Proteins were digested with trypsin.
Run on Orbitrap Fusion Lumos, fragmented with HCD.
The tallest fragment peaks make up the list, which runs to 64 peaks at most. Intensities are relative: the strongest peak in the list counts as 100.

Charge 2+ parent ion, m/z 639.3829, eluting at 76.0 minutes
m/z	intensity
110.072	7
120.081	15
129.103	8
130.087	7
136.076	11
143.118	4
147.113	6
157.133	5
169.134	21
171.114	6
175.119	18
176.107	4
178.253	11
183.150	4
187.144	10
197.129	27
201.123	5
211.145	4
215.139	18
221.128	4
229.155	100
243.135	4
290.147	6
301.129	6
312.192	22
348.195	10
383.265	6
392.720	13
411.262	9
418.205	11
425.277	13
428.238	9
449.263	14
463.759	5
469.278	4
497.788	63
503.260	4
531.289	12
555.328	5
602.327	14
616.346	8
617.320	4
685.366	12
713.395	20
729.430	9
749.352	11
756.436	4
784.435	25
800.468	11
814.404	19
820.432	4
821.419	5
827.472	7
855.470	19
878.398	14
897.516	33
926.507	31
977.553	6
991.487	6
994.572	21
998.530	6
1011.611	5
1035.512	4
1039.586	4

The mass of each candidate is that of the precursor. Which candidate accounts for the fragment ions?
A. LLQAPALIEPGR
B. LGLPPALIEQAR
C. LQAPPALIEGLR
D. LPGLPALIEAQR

Which one? B, LGLPPALIEQAR. The matched b and y ions number 1 for A, 10 for B, 1 for C and 8 for D.

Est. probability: 0.99
Peaks accounted for: 497.788 y9²⁺, 897.516 y8, 994.572 y9, 175.119 y1, 449.263 y8²⁺, 800.468 y7, 729.430 y6, 616.346 y5, 977.553 y9-NH3, 171.114 b2, 143.118 a2, 503.260 y4
Probably co-isolated: RVEAVTGAAALEM(+15.99)ALQDR (3+, m/z 639.67): 290.147 y2, 418.205 y3, 531.289 y4, 555.328 b5, 602.327 y5, 713.395 b7, 784.435 b8, 855.470 b9, 926.507 b10, 991.487 y8